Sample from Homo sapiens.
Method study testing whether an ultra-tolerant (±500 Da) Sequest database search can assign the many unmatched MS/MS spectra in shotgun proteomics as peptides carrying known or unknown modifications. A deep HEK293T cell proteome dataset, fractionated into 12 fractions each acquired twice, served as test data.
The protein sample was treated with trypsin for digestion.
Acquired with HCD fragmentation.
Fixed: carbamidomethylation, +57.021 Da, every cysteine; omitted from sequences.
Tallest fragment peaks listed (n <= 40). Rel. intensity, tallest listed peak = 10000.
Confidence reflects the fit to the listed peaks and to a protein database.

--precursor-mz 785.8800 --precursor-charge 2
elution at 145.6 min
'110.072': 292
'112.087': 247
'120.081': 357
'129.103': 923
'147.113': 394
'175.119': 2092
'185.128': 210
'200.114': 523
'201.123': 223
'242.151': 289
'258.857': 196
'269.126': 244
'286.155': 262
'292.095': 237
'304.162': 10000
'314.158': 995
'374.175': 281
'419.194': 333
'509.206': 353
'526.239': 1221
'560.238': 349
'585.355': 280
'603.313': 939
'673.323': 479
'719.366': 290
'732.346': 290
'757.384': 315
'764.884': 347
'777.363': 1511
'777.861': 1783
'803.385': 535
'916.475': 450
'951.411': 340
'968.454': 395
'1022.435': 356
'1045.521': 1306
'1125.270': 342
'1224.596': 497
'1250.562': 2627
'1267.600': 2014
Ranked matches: {"[Carbamyl]-RNPDELAEALDER": 0.99}
Chemical formula: C63H103N21O26 | Matched intensity: 81% | Source protein: PDZ domain-containing protein GIPC1 (GIPC1, O14908) | Protein's organism: Homo sapiens
Identified fragments: 112.09 immonium R-NH3, 175.12 y1, 185.13 int LA, 200.11 b1, 286.16 y2-H2O, 304.16 y2, 314.16 b2, 419.19 y3, 509.21 b4-NH3, 526.24 b4, 603.31 y5, 732.35 y6, 777.36 precursor-NH3^2, 777.86 precursor-NH3^2 13C, 803.39 y7, 916.48 y8, 951.41 b8-NH3, 968.45 b8, 1045.52 y9, 1250.56 b11-NH3, 1267.60 b11